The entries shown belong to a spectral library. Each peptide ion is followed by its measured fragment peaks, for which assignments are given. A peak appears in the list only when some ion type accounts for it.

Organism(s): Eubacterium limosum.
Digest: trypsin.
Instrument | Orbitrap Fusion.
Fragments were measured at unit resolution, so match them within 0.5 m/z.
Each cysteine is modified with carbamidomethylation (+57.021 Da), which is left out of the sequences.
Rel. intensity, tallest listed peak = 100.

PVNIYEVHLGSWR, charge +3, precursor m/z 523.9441
169.18 <6> "a2"
197.15 <8> "b2"
311.11 <7> "b3"
424.24 <5> "b4"
428.09 <17> "y7 2+"
477.02 <11> "b8 2+"
505.27 <21> "y4"
518.39 <13> "parent-H2O 3+"
574.03 <24> "y9 2+"
618.41 <9> "y5"
619.27 <4> "y5 13C"
630.46 <13> "y10 2+"
687.59 <100> "y11 2+"
716.45 <4> "b6"
737.10 <18> "y12 2+"
755.38 <5> "y6"
How sure: secure, 99%